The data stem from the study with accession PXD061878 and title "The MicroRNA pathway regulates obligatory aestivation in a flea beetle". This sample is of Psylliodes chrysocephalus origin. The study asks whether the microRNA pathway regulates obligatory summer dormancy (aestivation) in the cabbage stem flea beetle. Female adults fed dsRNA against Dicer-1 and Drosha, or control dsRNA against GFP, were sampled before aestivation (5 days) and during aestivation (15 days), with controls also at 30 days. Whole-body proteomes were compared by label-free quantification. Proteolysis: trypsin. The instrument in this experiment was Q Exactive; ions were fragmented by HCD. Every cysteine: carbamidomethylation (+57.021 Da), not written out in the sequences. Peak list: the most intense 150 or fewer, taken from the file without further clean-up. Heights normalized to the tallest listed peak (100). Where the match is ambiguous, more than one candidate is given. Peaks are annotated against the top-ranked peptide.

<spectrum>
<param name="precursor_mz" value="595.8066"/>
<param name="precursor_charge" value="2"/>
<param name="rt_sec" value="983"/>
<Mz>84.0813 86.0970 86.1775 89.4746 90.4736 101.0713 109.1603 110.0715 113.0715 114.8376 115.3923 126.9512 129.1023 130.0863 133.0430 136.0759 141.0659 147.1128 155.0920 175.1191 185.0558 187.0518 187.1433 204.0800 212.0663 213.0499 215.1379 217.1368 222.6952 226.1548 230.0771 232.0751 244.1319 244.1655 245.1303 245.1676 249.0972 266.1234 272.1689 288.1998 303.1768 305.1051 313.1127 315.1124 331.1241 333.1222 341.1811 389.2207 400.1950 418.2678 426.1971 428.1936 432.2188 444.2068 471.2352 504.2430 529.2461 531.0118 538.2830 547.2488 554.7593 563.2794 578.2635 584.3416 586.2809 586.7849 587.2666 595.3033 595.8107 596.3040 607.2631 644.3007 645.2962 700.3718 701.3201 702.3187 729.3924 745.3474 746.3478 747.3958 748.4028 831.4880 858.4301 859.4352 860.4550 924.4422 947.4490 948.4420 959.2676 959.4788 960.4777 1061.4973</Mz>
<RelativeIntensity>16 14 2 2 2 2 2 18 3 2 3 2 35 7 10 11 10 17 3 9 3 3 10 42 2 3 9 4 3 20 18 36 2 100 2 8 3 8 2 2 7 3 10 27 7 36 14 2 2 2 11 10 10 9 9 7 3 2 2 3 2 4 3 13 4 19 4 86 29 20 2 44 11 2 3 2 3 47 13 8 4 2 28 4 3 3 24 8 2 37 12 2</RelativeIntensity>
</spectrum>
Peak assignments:
147.1128 → y_1 +K
244.1655 → y_2 +P
584.3416 → y_5 +PKD
747.3958 → y_6 +Y
230.0771 → b_2 +ND
331.1241 → b_3 +T
444.2068 → b_4 +L
607.2631 → b_5 +Y
947.4490 → b_8 +PKD
129.1023 → y_1-18
130.0863 → y_1-17
226.1548 → y_2-18
341.1811 → y_3-18
729.3924 → y_6-18
212.0663 → b_2-18
213.0499 → b_2-17
313.1127 → b_3-18
426.1971 → b_4-18
389.2207 → internal-YPK
504.2430 → internal-YPKD
84.0813 → imm. K-17
86.0970 → imm. L/I
136.0759 → imm. Y
245.1676 → y_2 M+1
748.4028 → y_6 M+1
Likeliest peptide: NDTLYPKDPK
Confidence in the match: very strong, 99%
Competing matches: none found
Monoisotopic mass: 1189.5979 Da | Error: +0.6 ppm | Matched intensity: 34% | Backbone bonds with an ion: 6 of 9 | Protein: GST N-terminal domain-containing protein (PSYICH_LOCUS7967, A0A9P0CZ38) | Location: 82-91 | Species: Psylliodes chrysocephalus | Precursor neutral mass: 1189.599 Da
Probable co-eluting peptide: CATITPDEQR, 2+, precursor 595.78. Ions: y_1 175.1191, b_2 232.0751, y_2 303.1768, b_3 333.1222, y_3 432.2188, y_4 547.2488, y_5 644.3007, y_6 745.3474, y_7 858.4301, y_8 959.4788